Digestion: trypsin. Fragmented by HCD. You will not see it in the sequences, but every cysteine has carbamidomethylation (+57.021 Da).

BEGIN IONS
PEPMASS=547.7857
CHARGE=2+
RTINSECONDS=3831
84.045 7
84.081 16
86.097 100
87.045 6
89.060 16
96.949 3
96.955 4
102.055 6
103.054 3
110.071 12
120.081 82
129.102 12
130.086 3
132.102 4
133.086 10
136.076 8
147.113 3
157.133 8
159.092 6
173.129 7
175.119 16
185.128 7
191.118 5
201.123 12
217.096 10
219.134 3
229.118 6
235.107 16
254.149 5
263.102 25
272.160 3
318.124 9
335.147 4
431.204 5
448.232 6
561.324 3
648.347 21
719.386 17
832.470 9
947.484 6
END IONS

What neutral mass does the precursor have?
Using (m/z − 1.00728) × 2, the mass is 1093.557 Da.

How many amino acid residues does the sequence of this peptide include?
Length: 9 residues.

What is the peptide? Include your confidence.
FDLASILCR
Chance of being right: 99%
Runners-up: -

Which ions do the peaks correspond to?
y(1)+ 175.12, y(2)+ 335.15, y(3)+ 448.23, y(5)+ 648.35, y(6)+ 719.39, y(7)+ 832.47, y(8)+ 947.48, b(2)+ 263.10, y(2)-NH3+ 318.12, y(3)-NH3+ 431.20, a(2)+ 235.11, int(LA-CO) 157.13, int(SI-CO) 173.13, int(LA) 185.13, int(SI) 201.12, int(DL) 229.12, int(LAS-H2O) 254.15, int(LAS) 272.16, immonium L/I 86.10, immonium F 120.08

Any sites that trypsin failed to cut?
No missed cleavages.